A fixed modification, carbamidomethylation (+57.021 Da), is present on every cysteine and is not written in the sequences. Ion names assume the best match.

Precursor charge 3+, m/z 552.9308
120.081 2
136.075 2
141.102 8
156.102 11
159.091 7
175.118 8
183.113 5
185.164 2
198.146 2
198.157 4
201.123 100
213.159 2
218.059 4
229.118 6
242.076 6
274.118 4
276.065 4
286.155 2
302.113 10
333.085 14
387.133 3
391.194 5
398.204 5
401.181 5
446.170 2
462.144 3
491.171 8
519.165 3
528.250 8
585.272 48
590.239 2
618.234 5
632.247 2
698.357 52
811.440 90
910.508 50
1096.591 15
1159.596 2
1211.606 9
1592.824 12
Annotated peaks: 159.091 is imm W; 175.118 is y(1); 185.164 is internal-VI-CO; 201.123 is a(2); 213.159 is internal-VI; 218.059 is internal-GC; 229.118 is b(2); 274.118 is internal-DW-CO; 276.065 is internal-CD; 286.155 is internal-WV; 302.113 is internal-DW; 333.085 is internal-GCD; 391.194 is y(3); 401.181 is internal-DWV; 446.170 is b(4); 462.144 is internal-CDW; 519.165 is internal-GCDW; 528.250 is y(4); 585.272 is y(5); 698.357 is y(6); 811.440 is y(7); 910.508 is y(8); 1096.591 is y(9); 1211.606 is y(10)
Possible sequences:
1. DIGCDWVILGHSER - 99%
Formula: C71H109N21O23S
Explained intensity: 85%
Order taken from the database: D1-I2, G3-C4, S12-E13

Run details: Organism of origin: Schistosoma mansoni. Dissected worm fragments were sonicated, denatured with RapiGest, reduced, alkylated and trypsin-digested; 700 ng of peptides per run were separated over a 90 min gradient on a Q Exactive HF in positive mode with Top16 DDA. Sample details: material: esophageal fragment of adult worm; time: adult, 45 days after mouse infection. The digest was prepared with trypsin. Instrument for these spectra: Q Exactive HF.